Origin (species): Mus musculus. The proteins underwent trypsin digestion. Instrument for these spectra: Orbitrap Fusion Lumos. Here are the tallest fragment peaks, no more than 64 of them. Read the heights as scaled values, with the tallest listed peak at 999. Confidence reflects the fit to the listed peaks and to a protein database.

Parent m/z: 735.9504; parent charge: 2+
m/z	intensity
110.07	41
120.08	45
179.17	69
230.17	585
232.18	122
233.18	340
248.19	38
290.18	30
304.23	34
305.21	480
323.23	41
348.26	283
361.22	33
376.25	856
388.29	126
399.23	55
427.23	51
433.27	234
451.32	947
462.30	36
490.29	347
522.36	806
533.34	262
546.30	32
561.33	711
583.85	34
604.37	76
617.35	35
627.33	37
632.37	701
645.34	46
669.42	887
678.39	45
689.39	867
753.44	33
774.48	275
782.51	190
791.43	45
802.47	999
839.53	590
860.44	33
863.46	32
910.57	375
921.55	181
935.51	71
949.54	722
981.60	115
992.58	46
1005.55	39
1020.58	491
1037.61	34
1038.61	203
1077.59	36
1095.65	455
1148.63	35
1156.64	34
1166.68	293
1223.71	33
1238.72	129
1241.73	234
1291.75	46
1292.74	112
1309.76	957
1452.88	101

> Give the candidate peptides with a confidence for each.
[+304.2071]-AGGAAGLFAK[+304.2071], 99%

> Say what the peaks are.
- imm. F, 120.08
- whole tag, 305.21
- a1, 348.26
- b1, 376.25
- b2, 433.27
- y1, 451.32
- a3, 462.30
- b3, 490.29
- y2, 522.36
- a4, 533.34
- b4, 561.33
- a5, 604.37
- b5, 632.37
- y3, 669.42
- b6, 689.39
- a7, 774.48
- y4, 782.51
- b7, 802.47
- y5, 839.53
- y6, 910.57
- a8, 921.55
- b8, 949.54
- y7, 981.60
- a9, 992.58
- b9, 1020.58
- y9, 1095.65

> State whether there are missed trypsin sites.
Zero missed sites.

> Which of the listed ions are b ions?
b1, b2, b3, b4, b5, b6, b7, b8 and b9.

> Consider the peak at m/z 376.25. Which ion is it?
The peak at m/z 376.25 belongs to b1, i.e. the first residue (A), charge 1+.